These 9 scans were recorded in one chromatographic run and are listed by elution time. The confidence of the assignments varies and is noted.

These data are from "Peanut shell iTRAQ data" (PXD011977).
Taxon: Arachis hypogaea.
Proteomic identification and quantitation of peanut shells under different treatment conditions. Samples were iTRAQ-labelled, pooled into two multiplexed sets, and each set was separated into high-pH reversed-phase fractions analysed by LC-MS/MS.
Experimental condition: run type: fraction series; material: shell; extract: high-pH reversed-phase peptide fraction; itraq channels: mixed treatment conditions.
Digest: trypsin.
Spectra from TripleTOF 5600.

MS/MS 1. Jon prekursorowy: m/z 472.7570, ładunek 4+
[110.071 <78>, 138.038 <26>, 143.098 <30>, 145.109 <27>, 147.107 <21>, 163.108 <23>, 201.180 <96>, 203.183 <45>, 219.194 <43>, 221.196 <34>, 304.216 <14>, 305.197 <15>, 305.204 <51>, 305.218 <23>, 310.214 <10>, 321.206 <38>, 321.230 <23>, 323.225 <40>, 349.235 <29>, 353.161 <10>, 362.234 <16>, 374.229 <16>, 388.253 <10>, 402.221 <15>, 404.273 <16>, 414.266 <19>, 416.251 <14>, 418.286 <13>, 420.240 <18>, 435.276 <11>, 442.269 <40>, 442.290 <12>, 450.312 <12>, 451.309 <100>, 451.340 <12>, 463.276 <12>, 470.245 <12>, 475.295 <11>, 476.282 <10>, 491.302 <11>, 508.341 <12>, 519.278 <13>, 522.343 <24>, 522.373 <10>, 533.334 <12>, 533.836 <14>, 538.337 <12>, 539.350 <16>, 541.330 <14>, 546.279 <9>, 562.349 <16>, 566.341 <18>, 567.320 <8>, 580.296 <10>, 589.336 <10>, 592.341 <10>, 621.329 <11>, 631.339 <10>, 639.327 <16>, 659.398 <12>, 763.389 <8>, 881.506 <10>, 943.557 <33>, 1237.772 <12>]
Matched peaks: nothing assigned
Hits: no reliable match

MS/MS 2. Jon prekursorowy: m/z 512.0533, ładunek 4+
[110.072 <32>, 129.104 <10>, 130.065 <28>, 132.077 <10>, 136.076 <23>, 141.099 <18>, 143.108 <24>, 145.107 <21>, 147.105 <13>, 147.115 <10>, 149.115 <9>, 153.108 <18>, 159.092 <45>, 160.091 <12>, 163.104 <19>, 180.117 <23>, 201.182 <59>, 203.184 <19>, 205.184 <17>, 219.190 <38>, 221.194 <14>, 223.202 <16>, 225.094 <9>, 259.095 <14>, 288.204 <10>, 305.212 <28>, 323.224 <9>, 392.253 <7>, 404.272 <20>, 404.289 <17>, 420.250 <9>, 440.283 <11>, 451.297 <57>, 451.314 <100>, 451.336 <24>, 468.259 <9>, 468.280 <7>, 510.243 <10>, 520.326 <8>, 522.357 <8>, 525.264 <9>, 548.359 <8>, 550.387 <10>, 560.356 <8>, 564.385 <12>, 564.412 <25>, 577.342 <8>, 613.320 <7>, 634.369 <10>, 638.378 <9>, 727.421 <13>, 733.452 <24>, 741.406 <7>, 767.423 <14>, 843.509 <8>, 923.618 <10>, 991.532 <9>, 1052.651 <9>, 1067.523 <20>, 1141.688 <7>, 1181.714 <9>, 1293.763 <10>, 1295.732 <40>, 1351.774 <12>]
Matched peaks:
159.09 immonium W
305.21 tag ion
404.29 b1+
451.31 y1+
564.41 y2+
733.45 y3-NH3+
741.41 b7++
923.62 b3+
1052.65 b4+
1181.71 b5+
1295.73 b6+
Hits:
- [+304.2054]-VSK[+304.2054]EENWLK[+304.2054] (prob. 0.90)
Theoretical neutral mass: 2044.2085 Da; Precursor error: -11.9 ppm; Intensity explained: 28%; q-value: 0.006

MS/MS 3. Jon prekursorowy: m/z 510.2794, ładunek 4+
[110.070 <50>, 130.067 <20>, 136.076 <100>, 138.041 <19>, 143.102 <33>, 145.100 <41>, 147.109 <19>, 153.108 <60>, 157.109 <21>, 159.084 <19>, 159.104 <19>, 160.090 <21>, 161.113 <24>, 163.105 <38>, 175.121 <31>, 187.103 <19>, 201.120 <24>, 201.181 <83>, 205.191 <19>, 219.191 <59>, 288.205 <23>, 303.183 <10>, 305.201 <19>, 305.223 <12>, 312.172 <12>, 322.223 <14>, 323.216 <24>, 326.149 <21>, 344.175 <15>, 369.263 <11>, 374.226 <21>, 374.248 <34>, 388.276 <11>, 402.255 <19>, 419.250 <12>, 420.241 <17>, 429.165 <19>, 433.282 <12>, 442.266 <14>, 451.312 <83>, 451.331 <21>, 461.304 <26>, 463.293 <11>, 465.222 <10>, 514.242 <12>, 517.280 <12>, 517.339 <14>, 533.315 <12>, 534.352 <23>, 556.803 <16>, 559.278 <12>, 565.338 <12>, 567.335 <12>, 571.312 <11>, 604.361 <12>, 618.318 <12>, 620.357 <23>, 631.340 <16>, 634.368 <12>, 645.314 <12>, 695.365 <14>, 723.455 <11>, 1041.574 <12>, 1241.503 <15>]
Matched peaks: nothing assigned
Hits: unknown

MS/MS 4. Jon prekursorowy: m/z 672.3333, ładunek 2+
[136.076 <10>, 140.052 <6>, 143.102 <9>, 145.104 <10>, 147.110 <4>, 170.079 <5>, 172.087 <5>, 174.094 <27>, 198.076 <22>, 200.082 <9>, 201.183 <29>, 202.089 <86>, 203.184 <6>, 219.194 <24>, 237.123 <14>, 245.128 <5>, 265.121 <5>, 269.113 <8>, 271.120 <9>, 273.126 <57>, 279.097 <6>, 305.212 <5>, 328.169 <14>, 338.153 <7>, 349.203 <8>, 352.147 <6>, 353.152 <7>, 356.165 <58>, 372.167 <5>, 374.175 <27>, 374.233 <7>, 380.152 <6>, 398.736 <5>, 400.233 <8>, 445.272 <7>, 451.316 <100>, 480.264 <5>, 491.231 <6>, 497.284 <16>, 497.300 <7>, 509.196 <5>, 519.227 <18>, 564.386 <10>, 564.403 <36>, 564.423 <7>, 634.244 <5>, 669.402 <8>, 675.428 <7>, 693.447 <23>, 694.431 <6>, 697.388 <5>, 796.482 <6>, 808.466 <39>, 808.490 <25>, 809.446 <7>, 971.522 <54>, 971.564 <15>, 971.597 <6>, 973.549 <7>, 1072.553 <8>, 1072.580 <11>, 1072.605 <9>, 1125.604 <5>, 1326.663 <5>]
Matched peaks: nothing assigned
Hits: no reliable match

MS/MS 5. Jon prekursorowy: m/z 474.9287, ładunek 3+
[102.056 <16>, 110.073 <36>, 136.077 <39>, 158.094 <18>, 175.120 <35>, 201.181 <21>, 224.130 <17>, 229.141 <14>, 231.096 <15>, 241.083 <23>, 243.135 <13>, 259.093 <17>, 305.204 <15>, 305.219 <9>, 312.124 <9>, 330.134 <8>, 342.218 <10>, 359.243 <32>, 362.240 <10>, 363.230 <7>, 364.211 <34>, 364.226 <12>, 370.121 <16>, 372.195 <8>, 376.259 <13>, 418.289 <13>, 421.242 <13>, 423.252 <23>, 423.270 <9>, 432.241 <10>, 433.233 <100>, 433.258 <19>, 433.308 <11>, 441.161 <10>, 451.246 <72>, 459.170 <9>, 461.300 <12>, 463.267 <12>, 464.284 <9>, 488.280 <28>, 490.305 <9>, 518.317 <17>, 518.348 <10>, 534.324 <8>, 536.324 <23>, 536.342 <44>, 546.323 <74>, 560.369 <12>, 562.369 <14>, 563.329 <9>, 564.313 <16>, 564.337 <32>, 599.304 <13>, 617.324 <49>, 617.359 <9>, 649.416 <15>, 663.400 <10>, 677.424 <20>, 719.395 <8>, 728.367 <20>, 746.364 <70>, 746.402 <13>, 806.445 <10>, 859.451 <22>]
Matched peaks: nothing assigned
Hits: no reliable match

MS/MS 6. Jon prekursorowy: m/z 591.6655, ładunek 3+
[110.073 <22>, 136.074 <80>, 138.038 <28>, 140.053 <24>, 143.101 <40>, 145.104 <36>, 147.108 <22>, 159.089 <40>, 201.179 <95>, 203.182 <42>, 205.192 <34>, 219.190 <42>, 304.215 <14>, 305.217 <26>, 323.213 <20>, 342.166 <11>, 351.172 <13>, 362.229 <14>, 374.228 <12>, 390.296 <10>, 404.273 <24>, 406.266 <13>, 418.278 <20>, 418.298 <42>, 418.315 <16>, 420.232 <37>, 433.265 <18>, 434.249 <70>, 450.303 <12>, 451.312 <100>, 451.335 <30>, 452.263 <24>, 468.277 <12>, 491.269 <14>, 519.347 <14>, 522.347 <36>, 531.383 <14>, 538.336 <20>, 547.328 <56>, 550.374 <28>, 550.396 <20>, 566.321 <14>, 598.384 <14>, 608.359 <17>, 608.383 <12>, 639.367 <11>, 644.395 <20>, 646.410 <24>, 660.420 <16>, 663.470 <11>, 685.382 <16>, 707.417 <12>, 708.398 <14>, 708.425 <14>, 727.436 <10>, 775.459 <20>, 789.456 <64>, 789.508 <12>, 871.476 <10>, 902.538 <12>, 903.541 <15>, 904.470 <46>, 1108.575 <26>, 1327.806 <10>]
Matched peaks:
136.07 immonium Y
434.25 b1+
451.31 y1+
519.35 a2+
522.35 y2+
547.33 b2+
660.42 b3+
708.40 y4+
789.46 b4+
871.48 y5+
902.54 b5+
Hits:
- [+304.2054]-ELIELYDAAK[+304.2054] (prob. 0.95)
Theoretical neutral mass: 1772.0181 Da; Precursor error: -24.5 ppm; Intensity explained: 28%; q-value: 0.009

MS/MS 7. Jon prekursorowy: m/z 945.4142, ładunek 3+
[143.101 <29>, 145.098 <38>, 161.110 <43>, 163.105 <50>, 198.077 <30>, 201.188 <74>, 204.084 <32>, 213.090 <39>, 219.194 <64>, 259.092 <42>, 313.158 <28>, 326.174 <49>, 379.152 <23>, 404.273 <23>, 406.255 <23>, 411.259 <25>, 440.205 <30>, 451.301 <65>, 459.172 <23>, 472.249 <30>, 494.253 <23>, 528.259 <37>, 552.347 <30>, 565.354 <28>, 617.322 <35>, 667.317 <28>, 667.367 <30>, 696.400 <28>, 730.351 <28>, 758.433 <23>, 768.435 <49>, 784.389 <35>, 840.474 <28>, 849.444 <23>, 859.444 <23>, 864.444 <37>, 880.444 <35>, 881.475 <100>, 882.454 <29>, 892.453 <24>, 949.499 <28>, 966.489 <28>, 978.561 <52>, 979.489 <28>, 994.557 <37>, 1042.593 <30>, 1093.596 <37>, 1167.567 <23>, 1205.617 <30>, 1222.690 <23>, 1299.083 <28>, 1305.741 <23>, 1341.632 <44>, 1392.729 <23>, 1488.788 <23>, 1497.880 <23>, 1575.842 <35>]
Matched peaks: nothing assigned
Hits: unassigned

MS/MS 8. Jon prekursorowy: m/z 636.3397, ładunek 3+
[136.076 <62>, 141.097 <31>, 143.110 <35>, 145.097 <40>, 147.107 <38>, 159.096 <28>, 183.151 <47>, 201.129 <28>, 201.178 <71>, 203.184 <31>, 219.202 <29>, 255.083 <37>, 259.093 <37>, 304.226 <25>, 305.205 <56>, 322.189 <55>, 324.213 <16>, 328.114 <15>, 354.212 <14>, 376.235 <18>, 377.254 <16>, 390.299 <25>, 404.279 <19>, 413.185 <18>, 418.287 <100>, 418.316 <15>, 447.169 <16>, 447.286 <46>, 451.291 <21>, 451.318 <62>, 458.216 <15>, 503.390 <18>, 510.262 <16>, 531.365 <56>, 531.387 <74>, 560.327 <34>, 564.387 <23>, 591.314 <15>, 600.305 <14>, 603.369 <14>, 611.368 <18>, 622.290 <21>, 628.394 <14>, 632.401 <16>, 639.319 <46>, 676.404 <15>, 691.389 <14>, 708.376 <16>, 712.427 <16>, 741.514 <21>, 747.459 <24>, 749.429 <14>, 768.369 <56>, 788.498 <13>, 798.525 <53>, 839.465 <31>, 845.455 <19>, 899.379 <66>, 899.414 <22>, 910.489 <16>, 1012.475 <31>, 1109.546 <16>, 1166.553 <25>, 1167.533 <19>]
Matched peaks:
322.19 y2+
390.30 a1+
418.29 b1+
447.17 internal ESTE
503.39 a2+
531.39 b2+
622.29 y5-NH3+
639.32 y5+
741.51 b4+
768.37 y6+
798.53 b5+
899.38 y7+
1012.48 y8+
1109.55 y9+
1166.55 y10+
Hits:
- [+304.2054]-ILPIGPLMESTEFR (prob. 0.95)
Theoretical neutral mass: 1906.0541 Da; Precursor error: -29.8 ppm; Intensity explained: 32%; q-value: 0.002

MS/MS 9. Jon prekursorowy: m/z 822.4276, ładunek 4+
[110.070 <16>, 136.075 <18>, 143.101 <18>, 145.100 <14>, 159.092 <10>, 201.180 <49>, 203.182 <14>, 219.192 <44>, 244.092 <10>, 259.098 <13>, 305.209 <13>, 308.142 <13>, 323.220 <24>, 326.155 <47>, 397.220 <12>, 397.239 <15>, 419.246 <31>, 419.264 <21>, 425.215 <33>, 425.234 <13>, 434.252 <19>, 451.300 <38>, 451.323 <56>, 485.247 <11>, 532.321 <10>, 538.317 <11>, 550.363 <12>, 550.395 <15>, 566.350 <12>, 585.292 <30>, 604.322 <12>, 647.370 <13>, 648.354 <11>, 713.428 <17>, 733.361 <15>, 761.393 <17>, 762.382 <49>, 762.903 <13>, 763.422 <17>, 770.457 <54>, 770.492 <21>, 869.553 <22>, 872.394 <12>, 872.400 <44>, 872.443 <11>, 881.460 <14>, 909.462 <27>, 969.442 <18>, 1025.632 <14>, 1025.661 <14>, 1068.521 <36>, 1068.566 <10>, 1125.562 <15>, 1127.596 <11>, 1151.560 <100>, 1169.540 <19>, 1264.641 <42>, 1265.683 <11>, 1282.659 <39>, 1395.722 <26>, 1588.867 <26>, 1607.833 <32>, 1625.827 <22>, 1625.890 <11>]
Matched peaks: nothing assigned
Hits: unidentified